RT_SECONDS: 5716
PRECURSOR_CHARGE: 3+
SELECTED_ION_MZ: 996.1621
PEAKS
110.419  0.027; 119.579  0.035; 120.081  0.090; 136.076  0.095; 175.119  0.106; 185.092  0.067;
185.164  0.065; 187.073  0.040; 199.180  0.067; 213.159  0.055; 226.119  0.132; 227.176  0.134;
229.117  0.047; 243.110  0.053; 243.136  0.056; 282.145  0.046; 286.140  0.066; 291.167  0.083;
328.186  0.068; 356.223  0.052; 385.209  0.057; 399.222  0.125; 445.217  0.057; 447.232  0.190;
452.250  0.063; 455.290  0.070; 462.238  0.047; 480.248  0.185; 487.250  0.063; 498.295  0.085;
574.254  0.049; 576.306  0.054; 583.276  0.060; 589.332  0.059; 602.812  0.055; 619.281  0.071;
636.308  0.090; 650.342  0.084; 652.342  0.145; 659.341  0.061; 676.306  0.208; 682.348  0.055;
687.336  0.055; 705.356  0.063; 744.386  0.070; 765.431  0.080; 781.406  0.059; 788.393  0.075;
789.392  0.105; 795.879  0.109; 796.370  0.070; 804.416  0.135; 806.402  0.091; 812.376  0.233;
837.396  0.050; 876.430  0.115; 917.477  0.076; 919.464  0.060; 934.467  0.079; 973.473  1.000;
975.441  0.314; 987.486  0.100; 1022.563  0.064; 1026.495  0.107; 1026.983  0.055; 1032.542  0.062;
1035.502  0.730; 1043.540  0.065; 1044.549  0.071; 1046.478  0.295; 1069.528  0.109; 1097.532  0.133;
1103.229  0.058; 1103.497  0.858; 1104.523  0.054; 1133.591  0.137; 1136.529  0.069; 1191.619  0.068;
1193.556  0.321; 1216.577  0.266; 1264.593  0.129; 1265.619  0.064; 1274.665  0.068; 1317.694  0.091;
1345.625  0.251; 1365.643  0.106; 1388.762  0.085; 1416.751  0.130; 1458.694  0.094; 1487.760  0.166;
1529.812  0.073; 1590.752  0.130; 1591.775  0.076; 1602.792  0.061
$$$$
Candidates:
  LIVESFDLPPSPTPQTAGYPSLGGDSGAGR (prob. 99%)
Chemical formula: C132H204N34O45
Calculated monoisotopic mass: 2985.4720 Da
Mass error: -2.5 ppm
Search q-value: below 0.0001
Organism: Toxoplasma gondii
Assignments: 120.081 is Imm-F, 136.076 is Imm-Y, 175.119 is y1, 199.180 is a2, 227.176 is b2, 282.145 is int(PPS), 286.140 is int(SPT), 447.232 is y5, 455.290 is b4, 480.248 is int(PPSPT), 619.281 is y7, 676.306 is y8, 789.392 is y9, 795.879 is y17++, 804.416 is b7, 837.396 is y18-H2O++, 973.473 is y11, 1026.495 is y22-H2O++, 1026.983 is y22-NH3++, 1035.502 is y22++, 1136.529 is y12, 1193.556 is y13, 1264.593 is y14, 1365.643 is y15, 1590.752 is y17

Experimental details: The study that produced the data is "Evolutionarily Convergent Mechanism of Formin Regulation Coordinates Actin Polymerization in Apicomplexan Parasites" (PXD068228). Taxon: Toxoplasma gondii ME49. Conditions of this sample: strain: ME49; extract: in-gel tryptic digest. Enzyme: trypsin. Spectra from Orbitrap Eclipse.